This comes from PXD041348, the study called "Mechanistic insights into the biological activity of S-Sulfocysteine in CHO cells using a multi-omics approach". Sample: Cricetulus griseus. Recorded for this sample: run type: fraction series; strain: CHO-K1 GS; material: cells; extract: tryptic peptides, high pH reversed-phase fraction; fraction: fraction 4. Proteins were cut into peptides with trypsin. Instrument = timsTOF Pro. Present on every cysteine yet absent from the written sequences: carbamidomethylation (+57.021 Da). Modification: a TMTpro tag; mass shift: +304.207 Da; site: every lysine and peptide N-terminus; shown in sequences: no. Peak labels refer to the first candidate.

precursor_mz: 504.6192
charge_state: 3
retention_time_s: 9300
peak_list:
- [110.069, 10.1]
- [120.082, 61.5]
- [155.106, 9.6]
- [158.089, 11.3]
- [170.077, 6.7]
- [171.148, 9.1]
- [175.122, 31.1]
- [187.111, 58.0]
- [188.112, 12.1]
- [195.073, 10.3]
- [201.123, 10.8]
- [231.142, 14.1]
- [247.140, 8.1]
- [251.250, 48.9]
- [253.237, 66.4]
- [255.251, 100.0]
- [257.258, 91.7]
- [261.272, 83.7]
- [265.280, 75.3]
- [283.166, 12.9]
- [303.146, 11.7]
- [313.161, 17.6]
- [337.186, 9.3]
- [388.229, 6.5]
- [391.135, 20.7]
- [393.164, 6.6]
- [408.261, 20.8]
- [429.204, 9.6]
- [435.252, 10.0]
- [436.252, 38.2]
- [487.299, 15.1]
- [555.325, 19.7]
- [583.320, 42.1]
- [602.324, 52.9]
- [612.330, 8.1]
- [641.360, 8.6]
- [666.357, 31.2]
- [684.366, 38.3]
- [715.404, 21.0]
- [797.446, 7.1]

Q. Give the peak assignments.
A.
120.082,imm F
158.089,y1-NH3
388.229,y3
408.261,a1
436.252,b1
487.299,y4
555.325,a2
583.320,b2
602.324,y5
666.357,b3-H2O
684.366,b3
715.404,y6
797.446,b4

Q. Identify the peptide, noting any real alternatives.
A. {"MFTLLDVVNR": "90%"}

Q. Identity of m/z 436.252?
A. The peak at m/z 436.252 is assigned to b1, which represents the first residue (M), charge 1+.

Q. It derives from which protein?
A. Chondroitin sulfate proteoglycan 4 (Cspg4, A0A9J7JMH9), residues 493 to 502 (shared; other genes: 2).

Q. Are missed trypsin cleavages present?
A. Zero.

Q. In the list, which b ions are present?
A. b1, b2, b3 and b4.